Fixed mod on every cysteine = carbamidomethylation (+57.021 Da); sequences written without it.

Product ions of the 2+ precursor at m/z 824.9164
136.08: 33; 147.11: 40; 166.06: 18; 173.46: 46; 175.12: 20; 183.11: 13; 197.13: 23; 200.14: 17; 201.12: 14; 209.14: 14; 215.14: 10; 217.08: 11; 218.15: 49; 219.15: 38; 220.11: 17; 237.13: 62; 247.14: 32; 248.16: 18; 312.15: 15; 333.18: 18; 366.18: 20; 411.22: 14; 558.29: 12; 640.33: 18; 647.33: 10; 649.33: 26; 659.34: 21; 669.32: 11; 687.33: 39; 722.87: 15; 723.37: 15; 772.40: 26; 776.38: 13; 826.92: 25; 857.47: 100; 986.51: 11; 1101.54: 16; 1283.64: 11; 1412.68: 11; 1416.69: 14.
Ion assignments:
| m/z | ion |
|---|---|
| 136.08 | imm. Y |
| 147.11 | y1 |
| 209.14 | a2 |
| 237.13 | b2 |
| 248.16 | y2 |
| 366.18 | b3 |
| 411.22 | y3 |
| 1283.64 | y11 |
| 1412.68 | y12 |
Matches:
1. VHEDISDIDTLYTK	60%
2. other	40%
Measured neutral mass: 1647.818 Da

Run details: Protease: trypsin. These are HCD spectra acquired on Orbitrap Fusion.